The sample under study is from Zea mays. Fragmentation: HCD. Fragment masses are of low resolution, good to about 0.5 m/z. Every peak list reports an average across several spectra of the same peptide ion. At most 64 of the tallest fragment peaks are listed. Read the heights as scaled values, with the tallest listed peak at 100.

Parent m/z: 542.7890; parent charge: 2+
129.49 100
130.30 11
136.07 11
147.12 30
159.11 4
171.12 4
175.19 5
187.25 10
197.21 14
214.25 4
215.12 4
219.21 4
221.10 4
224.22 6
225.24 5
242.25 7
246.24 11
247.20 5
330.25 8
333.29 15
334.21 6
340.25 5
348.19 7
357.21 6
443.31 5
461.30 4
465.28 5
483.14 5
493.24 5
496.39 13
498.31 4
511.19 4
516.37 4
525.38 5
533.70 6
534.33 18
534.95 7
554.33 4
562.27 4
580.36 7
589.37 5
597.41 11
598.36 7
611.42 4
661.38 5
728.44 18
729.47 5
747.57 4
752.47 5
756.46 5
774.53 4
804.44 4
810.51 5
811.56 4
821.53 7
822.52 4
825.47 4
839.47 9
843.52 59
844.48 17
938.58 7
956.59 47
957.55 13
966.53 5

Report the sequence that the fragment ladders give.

The precursor is at m/z 542.7890, its charge is 2+, and its neutral mass is 1083.563 Da.

Reading the y ions from the C-terminus, with water plus a proton (19.018) as the start:
y1 147.12: +128.10 = K/Q
y2 246.24: +99.12 = V
y3 333.29: +87.05 = S
y4 496.39: +163.10 = Y
y5 597.41: +101.02 = T
y6 728.44: +131.03 = M
y7 843.52: +115.08 = D
y8 956.59: +113.07 = L/I
What is left from the last y ion to MH+: 127.98 = K/Q

Reading from the N-terminal end, the b series starts at a proton (1.007):
b2 242.25: +241.24 = a gap that could be K/Q + L/I
b3 357.21: +114.96 = D
b5 589.37: +232.16 = a gap that could be C + E, or M + T
b6 752.47: +163.10 = Y
b7 839.47: +87.00 = S
MH+ - H2O - last b ion: 227.09 = a gap that could be A + R, or K/Q + V, or L/I + N

Spectrum assigned to KLDMTYSVK (calc. 1083.563 Da). These steps cannot tell L from I or K from Q.

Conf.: 99%
Ion assignments: 136.07 -> imm(Y), 147.12 -> y1, 214.25 -> a2, 224.22 -> b2-H2O, 242.25 -> b2, 246.24 -> y2, 333.29 -> y3, 340.25 -> b3-NH3, 357.21 -> b3, 496.39 -> y4, 580.36 -> y5-NH3, 589.37 -> b5, 597.41 -> y5, 728.44 -> y6, 729.47 -> y6 isotope, 752.47 -> b6, 821.53 -> b7-H2O, 825.47 -> y7-H2O, 839.47 -> b7, 843.52 -> y7, 844.48 -> y7 isotope, 956.59 -> y8, 957.55 -> y8 isotope